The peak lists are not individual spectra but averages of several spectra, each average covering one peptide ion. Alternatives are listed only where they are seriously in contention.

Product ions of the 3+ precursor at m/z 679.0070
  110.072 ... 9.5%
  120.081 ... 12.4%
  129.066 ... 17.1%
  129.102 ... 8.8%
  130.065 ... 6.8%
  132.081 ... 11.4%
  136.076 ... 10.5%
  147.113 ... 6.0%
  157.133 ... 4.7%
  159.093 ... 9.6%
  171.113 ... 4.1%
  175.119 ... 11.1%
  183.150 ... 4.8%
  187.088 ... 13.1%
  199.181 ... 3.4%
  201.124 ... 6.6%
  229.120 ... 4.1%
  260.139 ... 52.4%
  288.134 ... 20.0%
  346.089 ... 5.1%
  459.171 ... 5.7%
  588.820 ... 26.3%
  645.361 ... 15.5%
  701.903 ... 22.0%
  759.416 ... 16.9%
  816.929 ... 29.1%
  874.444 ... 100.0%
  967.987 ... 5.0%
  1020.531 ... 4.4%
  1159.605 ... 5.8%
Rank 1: TWDDDLLPLC[Carbamidomethyl]SQIFRR
Estimated confidence: 90%
Alternatives: none found
Mods: carbamidomethylation on C10; Formula: C90H139N25O27S; Monoisotopic mass: 2033.9993 Da; Explained intensity: 76%; Cleavages seen: 7 of 15
Marked peaks:
874.44	y14 2+
260.14	a2
816.93	y13 2+
588.82	y9 2+
701.90	y11 2+
288.13	b2
759.42	y12 2+
645.36	y10 2+
120.08	imm F
175.12	y1
159.09	imm W
201.12	internal DL-CO
1159.61	y9-NH3
459.17	internal DDDL
346.09	internal DDD
229.12	internal DL

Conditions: Sample organism: Escherichia coli. Fragmentation used: HCD.